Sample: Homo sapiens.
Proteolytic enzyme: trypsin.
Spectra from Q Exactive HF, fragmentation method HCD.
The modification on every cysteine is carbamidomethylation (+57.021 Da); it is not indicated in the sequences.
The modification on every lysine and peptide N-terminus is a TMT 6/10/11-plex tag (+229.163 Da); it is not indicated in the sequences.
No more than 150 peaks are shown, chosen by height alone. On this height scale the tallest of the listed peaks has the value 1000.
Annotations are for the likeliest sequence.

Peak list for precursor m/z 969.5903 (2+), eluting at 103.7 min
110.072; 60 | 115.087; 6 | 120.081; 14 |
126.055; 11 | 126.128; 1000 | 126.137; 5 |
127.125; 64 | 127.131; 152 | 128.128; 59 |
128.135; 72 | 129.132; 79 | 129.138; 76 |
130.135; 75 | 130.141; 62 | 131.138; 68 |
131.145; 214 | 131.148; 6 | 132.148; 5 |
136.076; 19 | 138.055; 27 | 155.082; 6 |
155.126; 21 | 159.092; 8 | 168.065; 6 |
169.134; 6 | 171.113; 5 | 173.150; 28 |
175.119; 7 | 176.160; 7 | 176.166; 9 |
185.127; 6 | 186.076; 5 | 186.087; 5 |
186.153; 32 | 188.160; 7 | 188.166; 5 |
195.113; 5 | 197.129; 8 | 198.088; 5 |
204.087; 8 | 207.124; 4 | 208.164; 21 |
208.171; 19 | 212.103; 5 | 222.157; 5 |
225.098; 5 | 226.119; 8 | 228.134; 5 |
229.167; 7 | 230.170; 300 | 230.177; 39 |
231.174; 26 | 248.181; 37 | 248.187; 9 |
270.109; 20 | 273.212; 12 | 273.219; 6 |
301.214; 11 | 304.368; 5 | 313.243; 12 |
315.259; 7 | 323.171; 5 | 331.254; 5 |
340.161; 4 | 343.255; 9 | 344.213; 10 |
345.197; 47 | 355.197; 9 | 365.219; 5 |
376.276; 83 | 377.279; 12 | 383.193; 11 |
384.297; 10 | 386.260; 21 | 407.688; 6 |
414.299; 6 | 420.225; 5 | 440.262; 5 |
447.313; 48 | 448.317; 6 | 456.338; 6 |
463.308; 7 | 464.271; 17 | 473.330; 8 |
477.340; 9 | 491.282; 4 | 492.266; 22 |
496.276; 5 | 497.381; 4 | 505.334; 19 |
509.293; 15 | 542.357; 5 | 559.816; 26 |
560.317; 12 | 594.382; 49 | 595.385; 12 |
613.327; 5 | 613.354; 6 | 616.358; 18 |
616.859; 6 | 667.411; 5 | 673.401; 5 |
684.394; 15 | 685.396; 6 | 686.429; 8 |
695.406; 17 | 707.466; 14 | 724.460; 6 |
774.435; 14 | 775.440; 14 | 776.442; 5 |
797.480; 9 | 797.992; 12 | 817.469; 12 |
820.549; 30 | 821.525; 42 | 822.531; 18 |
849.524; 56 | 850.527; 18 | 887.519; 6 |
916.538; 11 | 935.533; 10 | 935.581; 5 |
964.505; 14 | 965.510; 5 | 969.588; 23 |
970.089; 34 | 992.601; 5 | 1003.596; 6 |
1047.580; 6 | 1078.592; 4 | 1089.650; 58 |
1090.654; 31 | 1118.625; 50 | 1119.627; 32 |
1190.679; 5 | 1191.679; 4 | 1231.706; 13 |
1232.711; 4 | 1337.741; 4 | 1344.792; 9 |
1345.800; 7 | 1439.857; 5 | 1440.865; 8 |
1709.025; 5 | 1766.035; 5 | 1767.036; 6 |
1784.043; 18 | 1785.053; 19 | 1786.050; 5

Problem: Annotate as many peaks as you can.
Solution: y1 = 376.276, y2 = 447.313, y3 = 594.382, y4 = 707.466, y5 = 820.549, y6 = 935.581, y7 = 992.601, y8 = 1089.650, b1 = 345.197, b2 = 492.266, b3 = 849.524, b5 = 1003.596, b6 = 1118.625, b6²⁺ = 559.816, b7 = 1231.706, b7²⁺ = 616.358, b8 = 1344.792, a2 = 464.271, a3 = 821.525, p²⁺ = 969.588, int. PGD = 270.109, int. PGDL = 383.193, int. PGDLI = 496.276, imm. F = 120.081, tag ion = 230.170, reporter ion = 126.128, reporter ion = 126.137, reporter ion = 127.125, reporter ion = 127.131, reporter ion = 128.128, reporter ion = 128.135, reporter ion = 129.132, reporter ion = 129.138, reporter ion = 130.135, reporter ion = 130.141, reporter ion = 131.138, reporter ion = 131.145, reporter ion = 131.148, reporter ion isotope = 132.148, tag ion isotope = 231.174, y1 isotope = 377.279, y2 isotope = 448.317, b6²⁺ isotope = 560.317, y3 isotope = 595.385, b7²⁺ isotope = 616.859, a3 isotope = 822.531, b3 isotope = 850.527, p²⁺ isotope = 970.089, y8 isotope = 1090.654, b6 isotope = 1119.627, b7 isotope = 1232.711, b8 isotope = 1345.800

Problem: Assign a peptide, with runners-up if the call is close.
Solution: DFKPGDLIFAK
Confidence in the match: 99%
Close rivals: -